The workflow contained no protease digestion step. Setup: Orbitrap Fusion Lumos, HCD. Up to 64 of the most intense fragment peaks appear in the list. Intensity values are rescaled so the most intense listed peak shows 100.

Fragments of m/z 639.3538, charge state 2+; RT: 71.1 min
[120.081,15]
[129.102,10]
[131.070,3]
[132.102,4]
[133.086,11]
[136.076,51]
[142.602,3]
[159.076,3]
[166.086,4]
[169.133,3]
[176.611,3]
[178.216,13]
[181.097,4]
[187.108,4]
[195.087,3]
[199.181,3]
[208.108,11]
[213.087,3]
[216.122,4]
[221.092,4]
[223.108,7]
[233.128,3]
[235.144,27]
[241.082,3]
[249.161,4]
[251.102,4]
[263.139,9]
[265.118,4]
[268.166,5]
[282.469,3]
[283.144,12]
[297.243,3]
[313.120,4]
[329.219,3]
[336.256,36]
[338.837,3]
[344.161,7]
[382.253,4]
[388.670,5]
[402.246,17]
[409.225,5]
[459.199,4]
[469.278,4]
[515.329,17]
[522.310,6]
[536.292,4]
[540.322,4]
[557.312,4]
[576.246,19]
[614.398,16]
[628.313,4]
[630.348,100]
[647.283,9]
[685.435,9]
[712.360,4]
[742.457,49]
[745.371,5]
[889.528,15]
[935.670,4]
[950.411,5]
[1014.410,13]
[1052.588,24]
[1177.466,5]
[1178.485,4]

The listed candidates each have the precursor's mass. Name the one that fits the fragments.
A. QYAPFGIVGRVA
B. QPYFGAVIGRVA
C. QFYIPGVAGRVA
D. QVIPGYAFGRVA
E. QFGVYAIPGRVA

The peptide is QPYFGAVIGRVA (B). In terms of matched b and y ions, the counts are 2 for A, 7 for B, 1 for C, 1 for D and 1 for E.

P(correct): 0.99
Peak annotations:
  120.081 Imm-F
  136.076 Imm-Y
  208.108 b2-H2O
  402.246 y4
  515.329 y5
  536.292 b10-H2O++
  576.246 b5-NH3
  614.398 y6
  630.348 p-H2O++
  647.283 b6-NH3
  685.435 y7
  742.457 y8
  745.371 b7-H2O
  889.528 y9
  1052.588 y10